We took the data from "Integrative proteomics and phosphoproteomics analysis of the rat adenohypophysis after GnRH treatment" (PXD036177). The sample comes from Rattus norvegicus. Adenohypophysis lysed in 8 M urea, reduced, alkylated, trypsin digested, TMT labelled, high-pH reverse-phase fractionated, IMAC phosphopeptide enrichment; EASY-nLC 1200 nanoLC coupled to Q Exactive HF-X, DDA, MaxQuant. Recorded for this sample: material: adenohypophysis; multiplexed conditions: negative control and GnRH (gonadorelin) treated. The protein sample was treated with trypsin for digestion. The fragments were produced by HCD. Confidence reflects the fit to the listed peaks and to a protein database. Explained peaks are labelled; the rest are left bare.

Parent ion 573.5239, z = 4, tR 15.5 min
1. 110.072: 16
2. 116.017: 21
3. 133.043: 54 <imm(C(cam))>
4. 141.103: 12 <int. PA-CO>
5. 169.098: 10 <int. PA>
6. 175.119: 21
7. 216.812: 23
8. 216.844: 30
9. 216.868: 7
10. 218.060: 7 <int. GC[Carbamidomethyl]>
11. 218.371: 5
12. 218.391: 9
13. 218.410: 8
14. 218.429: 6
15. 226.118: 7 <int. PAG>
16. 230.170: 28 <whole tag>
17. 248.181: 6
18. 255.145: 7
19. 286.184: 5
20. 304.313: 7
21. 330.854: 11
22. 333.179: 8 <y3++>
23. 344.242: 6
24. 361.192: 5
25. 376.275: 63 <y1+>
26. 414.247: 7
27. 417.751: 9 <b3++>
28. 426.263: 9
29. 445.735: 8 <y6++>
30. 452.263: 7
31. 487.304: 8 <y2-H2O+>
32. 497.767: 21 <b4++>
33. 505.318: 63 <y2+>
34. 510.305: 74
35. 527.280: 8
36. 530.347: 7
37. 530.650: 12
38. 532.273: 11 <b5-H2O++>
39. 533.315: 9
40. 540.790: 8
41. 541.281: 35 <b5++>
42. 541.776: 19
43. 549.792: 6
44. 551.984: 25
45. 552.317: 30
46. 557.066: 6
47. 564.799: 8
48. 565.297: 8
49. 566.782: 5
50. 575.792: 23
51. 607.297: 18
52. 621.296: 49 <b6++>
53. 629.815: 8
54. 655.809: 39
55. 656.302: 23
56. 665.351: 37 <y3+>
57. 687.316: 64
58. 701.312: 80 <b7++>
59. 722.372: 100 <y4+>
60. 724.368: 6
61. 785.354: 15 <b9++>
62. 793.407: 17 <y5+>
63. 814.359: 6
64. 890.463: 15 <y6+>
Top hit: [TMT6plex]-K[TMT6plex]SC[Carbamidomethyl]C[Carbamidomethyl]SC[Carbamidomethyl]C[Carbamidomethyl]PAGC[Carbamidomethyl]EK[TMT6plex] [99%]
Modified residues: a TMT 6/10/11-plex tag on the N-terminus, a TMT 6/10/11-plex tag on K1, carbamidomethylation on C3, carbamidomethylation on C4, carbamidomethylation on C6, carbamidomethylation on C7, carbamidomethylation on C11 and a TMT 6/10/11-plex tag on K13
Molecular formula: C82[13C]12H158N23[15N]3O29S5
Backbone bonds with an ion: 10 of 12
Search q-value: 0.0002
Protein match: Metallothionein-3 (Mt3, P37361)
Residues: 32-44
Neutral mass: 2290.066 Da
Order taken from the database: K1-C3